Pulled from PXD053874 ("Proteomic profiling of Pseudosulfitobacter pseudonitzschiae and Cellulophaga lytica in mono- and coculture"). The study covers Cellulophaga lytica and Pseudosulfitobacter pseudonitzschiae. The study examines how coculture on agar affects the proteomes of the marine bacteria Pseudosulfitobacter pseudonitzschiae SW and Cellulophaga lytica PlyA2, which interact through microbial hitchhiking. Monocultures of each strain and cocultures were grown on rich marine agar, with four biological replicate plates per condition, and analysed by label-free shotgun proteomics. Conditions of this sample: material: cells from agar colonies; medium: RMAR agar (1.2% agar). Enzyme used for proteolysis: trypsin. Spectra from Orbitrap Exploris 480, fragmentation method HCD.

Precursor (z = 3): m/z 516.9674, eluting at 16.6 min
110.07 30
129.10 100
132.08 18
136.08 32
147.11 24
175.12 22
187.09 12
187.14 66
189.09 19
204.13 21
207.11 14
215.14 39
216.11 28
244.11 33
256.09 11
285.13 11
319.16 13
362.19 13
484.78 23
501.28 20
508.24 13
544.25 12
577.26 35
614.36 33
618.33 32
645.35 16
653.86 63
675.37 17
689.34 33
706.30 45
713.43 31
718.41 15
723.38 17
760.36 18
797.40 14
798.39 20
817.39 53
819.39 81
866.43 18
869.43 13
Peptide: LKENTHIVIATPGR [probable, 90%]
Modified residues: none | Molecular formula: C68H117N21O20 | Monoisotopic mass: 1547.8784 Da | Intensity explained: 19% | Bonds covered: 6 of 13 | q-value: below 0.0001 | From protein: DEAD/DEAH box helicase domain protein (Celly_2833, F0RBK0) | Protein positions: 120-133 | Species: Cellulophaga lytica | Order not shown by the fragments: K2-H6, A10-G13
Ion assignments: 110.07 is immonium H, 175.12 is y1, 207.11 is y4-NH3^2+, 362.19 is b6^2+, 501.28 is y5, 614.36 is y6, 645.35 is y12-H2O^2+, 713.43 is y7, 718.41 is y13^2+, 723.38 is b6